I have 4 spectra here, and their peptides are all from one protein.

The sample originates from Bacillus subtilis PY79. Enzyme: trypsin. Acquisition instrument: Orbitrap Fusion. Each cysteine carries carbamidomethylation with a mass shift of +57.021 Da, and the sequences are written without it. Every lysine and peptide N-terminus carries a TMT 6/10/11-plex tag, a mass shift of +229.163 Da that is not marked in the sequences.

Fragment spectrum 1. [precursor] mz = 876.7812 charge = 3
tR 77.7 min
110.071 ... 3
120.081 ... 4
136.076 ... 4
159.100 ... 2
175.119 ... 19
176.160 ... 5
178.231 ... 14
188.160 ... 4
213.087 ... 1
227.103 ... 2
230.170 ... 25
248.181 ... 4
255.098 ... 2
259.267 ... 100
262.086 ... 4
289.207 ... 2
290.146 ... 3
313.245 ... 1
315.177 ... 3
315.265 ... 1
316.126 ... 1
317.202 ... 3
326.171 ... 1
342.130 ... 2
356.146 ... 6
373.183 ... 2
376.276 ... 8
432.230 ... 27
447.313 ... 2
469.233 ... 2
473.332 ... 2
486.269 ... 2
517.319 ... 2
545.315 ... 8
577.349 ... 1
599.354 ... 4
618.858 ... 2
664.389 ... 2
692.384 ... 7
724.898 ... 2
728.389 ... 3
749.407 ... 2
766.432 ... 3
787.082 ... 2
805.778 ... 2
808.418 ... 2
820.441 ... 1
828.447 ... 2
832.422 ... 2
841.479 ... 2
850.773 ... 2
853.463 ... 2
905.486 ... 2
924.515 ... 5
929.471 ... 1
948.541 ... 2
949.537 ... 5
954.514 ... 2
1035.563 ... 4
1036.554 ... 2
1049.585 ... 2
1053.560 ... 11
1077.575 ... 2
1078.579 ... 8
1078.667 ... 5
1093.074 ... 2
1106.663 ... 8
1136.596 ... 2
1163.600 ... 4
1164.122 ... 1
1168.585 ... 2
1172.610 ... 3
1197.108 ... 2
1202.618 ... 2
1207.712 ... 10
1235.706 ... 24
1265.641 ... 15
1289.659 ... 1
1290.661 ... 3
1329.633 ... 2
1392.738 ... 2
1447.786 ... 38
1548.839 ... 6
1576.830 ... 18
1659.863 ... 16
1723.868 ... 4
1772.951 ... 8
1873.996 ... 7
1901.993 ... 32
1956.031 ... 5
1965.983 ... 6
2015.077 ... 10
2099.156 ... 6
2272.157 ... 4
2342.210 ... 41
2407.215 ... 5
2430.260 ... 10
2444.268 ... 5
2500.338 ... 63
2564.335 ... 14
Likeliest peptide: SDIFGKEPDEM(ox)LELIM(ox)DR
Certainty: confident, 99%
Peak assignments: 1447.786: b9, 1901.993: b13-CH4SO, 432.230: b2, 230.170: tag ion, 1235.706: b7, 175.119: y1, 1576.830: b10, 1659.863: b11-CH4SO, 1207.712: a7, 2015.077: b14-CH4SO, 1772.951: b12-CH4SO, 1106.663: b6, 545.315: b3, 692.384: b4, 1965.983: b13, 1548.839: a10, 1078.667: a6, 1723.868: b11, 599.354: y5-CH4SO, 120.081: immonium F, 290.146: y2, 317.202: b1, 749.407: b5, 841.479: y7-CH4SO, 373.183: y3-CH4SO, 517.319: a3, 1329.633: y11-CH4SO, 905.486: y7, 289.207: a1, 664.389: a4, 486.269: y4-CH4SO, 342.130: internal EPD

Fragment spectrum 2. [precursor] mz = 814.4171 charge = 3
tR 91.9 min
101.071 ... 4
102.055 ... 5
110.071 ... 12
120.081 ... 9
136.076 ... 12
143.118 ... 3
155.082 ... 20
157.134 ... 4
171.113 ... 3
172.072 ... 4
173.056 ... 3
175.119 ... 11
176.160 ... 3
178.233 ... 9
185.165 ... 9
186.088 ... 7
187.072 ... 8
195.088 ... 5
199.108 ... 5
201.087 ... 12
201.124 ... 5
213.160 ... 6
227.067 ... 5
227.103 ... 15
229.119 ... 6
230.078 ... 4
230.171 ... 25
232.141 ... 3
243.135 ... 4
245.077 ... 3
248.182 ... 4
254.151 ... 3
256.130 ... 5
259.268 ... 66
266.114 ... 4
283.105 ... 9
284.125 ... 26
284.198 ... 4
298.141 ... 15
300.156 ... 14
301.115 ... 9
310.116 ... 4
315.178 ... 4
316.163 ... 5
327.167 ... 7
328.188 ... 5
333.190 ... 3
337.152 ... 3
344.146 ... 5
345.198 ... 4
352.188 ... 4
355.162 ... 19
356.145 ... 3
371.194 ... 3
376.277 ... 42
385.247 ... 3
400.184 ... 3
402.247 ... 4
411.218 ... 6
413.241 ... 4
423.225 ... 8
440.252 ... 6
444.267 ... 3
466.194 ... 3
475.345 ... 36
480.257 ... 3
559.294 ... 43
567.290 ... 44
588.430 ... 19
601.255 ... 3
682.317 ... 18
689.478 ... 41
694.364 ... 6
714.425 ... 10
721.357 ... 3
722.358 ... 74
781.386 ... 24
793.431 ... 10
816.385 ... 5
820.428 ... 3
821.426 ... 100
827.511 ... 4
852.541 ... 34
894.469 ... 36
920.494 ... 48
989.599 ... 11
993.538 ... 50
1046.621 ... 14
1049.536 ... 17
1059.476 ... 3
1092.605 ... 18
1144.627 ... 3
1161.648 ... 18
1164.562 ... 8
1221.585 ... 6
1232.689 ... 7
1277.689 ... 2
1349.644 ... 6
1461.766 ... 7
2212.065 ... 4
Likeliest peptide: DVDYVVEDGQVVIVDSFTGR
Certainty: confident, 99%
Peak assignments: 821.426: b5, 722.358: b4, 993.538: y9, 920.494: b6, 567.290: y5, 559.294: b3, 894.469: y8, 230.171: tag ion, 781.386: y7, 1092.605: y10, 682.317: y6, 1049.536: b7, 136.076: immonium Y, 175.119: y1, 793.431: a5, 120.081: immonium F, 185.165: internal VI-CO, 301.115: internal DGQ, 1164.562: b8, 186.088: internal GQ, 694.364: a4, 1349.644: b10, 229.119: internal VE, 1221.585: b9, 213.160: internal VI, 227.067: internal ED-H2O, 316.163: y3-NH3, 344.146: internal VED, 328.188: internal VVE, 201.124: internal VE-CO, 102.055: immonium E, 315.178: y3-H2O, 345.198: b1, 101.071: immonium Q, 245.077: internal ED, 444.267: b2, 480.257: y4, 173.056: internal DG, 400.184: internal DGQV, 333.190: y3, 232.141: y2, 1277.689: y12

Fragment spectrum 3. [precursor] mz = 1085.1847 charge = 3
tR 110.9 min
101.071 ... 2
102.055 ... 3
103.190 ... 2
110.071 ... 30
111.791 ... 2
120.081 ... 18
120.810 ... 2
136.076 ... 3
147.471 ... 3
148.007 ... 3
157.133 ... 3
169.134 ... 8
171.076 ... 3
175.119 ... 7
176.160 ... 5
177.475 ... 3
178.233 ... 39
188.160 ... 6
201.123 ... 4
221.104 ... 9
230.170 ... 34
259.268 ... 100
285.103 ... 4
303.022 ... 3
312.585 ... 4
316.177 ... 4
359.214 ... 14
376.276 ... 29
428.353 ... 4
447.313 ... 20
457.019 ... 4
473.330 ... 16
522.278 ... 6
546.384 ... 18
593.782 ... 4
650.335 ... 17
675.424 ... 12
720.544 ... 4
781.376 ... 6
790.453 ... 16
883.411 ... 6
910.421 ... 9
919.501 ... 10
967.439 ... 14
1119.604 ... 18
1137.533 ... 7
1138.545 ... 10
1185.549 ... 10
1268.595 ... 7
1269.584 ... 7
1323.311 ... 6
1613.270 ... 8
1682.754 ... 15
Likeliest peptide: EYQMEGFAM(ox)FEHM(ox)IESIEDEVAK
Certainty: fairly confident, 90%
Peak assignments: 230.170: tag ion, 110.071: immonium H, 376.276: y1, 447.313: y2, 120.081: immonium F, 546.384: y3, 1119.604: y8, 650.335: b3, 790.453: y5, 359.214: b1, 967.439: b6, 675.424: y4, 1185.549: b8, 919.501: y6, 910.421: b5, 781.376: b4, 522.278: b2, 285.103: internal HM(ox), 201.123: internal SI, 136.076: immonium Y, 102.055: immonium E, 101.071: immonium Q

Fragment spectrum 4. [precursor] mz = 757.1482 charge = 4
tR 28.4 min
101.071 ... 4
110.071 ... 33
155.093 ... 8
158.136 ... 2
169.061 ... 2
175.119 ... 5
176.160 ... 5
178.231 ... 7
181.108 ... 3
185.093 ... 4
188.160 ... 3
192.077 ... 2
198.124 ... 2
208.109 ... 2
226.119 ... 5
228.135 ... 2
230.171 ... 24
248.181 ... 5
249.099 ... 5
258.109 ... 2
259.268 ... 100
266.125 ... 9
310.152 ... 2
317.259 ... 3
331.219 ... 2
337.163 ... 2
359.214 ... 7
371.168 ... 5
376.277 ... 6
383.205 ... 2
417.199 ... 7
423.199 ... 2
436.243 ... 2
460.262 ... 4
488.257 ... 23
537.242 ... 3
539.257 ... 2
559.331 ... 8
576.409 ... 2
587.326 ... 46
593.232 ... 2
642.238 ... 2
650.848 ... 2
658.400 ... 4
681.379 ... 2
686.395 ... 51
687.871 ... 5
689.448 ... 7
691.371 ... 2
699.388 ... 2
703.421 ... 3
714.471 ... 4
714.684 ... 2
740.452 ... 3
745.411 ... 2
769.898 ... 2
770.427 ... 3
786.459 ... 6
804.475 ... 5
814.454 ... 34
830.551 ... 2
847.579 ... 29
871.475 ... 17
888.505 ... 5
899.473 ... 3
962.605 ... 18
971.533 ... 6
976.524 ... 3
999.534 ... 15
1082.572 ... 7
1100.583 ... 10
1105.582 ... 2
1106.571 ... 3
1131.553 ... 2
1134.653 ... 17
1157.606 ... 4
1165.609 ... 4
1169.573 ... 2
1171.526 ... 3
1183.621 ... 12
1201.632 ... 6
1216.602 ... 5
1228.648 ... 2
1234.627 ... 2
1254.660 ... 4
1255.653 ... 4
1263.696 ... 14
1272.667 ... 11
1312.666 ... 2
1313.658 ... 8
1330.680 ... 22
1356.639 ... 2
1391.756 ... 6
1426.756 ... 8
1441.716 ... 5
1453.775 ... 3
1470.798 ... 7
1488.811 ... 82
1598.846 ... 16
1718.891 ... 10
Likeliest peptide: EEVVQGQTTAHQPQEGDDNKK
Certainty: confident, 99%
Peak assignments: 1488.811: y9, 686.395: b4, 587.326: b3, 814.454: b5, 110.071: immonium H, 847.579: y3, 230.171: tag ion, 488.257: b2, 962.605: y4, 1134.653: y6, 871.475: b6, 1598.846: y10-H2O, 999.534: b7, 1263.696: y7, 1183.621: b9-H2O, 1272.667: b10, 1100.583: b8, 266.125: internal HQ, 559.331: a3, 1470.798: y9-H2O, 359.214: b1, 1082.572: b8-H2O, 1391.756: y8, 1201.632: b9, 971.533: a7, 376.277: y1, 786.459: a5, 226.119: internal QP, 687.871: y8-NH3 2+, 658.400: a4, 101.071: immonium Q, 1255.653: b10-H2O 13C, 1254.660: b10-H2O, 460.262: a2, 1106.571: y16 2+, 331.219: a1, 310.152: internal TAH, 830.551: y3-NH3, 337.163: internal AHQ, 642.238: internal PQEGDD, 258.109: internal QE, 198.124: internal QP-CO, 228.135: internal VQ

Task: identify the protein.
Protein translocase subunit SecA (secA, P28366).

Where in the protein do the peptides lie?
DVDYVVEDGQVVIVDSFTGR (303-322), SDIFGKEPDEMLELIMDR (674-691), EYQMEGFAMFEHMIESIEDEVAK (751-773), EEVVQGQTTAHQPQEGDDNKK (787-807).

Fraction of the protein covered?
A total of 82 of 841 residues (10%).